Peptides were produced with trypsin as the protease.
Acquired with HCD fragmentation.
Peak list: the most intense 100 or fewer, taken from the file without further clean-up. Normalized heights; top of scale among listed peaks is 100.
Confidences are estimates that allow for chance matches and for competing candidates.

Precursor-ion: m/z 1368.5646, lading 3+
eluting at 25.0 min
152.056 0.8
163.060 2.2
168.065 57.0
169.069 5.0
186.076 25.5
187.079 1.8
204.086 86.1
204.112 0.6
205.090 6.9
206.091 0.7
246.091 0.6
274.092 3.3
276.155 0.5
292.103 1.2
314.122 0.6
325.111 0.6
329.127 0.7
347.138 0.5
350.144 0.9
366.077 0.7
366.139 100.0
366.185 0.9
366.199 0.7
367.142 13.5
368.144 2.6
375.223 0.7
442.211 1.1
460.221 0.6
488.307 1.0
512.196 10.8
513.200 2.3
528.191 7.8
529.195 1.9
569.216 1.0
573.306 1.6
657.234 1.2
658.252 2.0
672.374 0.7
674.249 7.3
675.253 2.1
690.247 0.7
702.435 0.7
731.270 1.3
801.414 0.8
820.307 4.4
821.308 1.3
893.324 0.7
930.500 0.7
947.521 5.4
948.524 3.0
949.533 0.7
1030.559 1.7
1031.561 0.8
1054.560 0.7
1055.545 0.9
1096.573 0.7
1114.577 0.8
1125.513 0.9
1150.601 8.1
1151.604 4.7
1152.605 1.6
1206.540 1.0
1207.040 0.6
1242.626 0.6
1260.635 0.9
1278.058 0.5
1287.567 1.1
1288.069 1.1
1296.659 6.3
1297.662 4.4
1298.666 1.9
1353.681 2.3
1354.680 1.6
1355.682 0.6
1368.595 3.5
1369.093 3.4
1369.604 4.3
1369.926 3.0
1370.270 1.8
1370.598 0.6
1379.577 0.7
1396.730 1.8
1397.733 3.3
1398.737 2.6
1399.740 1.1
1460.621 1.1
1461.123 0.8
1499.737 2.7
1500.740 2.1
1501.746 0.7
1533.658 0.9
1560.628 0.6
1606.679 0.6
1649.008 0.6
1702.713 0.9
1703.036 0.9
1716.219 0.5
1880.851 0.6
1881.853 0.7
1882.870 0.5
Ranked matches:
* NMTLLVEK with an N-glycan of about 3156 Da, composition not settled (confidence 90%)
Precursor neutral mass: 4102.672 Da
Matched peaks: 488.307 y4 | 573.306 b5 | 442.211 b4-H2O | 168.065 HexNAc-2H2O | 186.076 HexNAc-H2O | 204.086 HexNAc | 366.139 HexHexNAc | 512.196 HexHexNAcFuc | 528.191 Hex2HexNAc | 947.521 Y0 | 1150.601 Y1 | 1296.659 Y1+Fuc | 1353.681 Y2 | 1499.737 Y2+Fuc | 169.069 HexNAc-2H2O iso1 | 187.079 HexNAc-H2O iso1 | 205.090 HexNAc iso1 | 206.091 HexNAc iso2 | 367.142 HexHexNAc iso1 | 368.144 HexHexNAc iso2 | 513.200 HexHexNAcFuc iso1 | 529.195 Hex2HexNAc iso1 | 948.524 Y0 iso1 | 949.533 Y0 iso2 | 1151.604 Y1 iso1 | 1152.605 Y1 iso2 | 1297.662 Y1+Fuc iso1 | 1298.666 Y1+Fuc iso2 | 1354.680 Y2 iso1 | 1355.682 Y2 iso2 | 1500.740 Y2+Fuc iso1 | 1501.746 Y2+Fuc iso2